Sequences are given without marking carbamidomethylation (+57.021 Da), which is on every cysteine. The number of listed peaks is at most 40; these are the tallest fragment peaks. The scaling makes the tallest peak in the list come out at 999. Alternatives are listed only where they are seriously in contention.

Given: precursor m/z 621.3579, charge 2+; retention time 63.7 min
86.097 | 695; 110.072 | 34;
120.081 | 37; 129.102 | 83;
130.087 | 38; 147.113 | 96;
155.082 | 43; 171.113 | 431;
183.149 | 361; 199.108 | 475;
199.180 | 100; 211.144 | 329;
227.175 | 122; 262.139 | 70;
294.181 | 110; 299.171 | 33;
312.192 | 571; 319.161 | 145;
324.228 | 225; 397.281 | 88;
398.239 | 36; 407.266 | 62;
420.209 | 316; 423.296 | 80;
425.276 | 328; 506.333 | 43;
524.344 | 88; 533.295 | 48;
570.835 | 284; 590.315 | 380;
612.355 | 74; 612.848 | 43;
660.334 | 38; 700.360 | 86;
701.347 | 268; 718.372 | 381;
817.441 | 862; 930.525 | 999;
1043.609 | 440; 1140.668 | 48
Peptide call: TPILVQGITGDK (99%)
Formula: C55H96N14O18
Precursor mass error: -1.2 ppm
Intensity explained: 98%
Bonds covered: 11 of 11
Observed mass: 1240.701 Da
Order not fixed by the main ion series: none
Peak assignments:
86.097 | 695 immonium L/I; 110.072 | 34 ?;
120.081 | 37 ?; 129.102 | 83 y1-H2O;
130.087 | 38 y1-NH3; 147.113 | 96 y1;
155.082 | 43 ?; 171.113 | 431 a2;
183.149 | 361 internal-PI-CO; 199.108 | 475 b2;
199.180 | 100 internal-IL-CO; 211.144 | 329 internal-PI;
227.175 | 122 internal-IL; 262.139 | 70 y2;
294.181 | 110 b3-H2O; 299.171 | 33 internal-QGI;
312.192 | 571 b3; 319.161 | 145 y3;
324.228 | 225 internal-PIL; 397.281 | 88 a4;
398.239 | 36 internal-LVQG; 407.266 | 62 b4-H2O;
420.209 | 316 y4; 423.296 | 80 internal-PILV;
425.276 | 328 b4; 506.333 | 43 b5-H2O;
524.344 | 88 b5; 533.295 | 48 y5;
570.835 | 284 y11^2; 590.315 | 380 y6;
612.355 | 74 p-H2O^2; 612.848 | 43 p-NH3^2;
660.334 | 38 ?; 700.360 | 86 y7-H2O;
701.347 | 268 y7-NH3; 718.372 | 381 y7;
817.441 | 862 y8; 930.525 | 999 y9;
1043.609 | 440 y10; 1140.668 | 48 y11

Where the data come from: The biological material was derived from Methylocystis hydrogenophila. The proteins underwent trypsin digestion. Instrument: Q Exactive.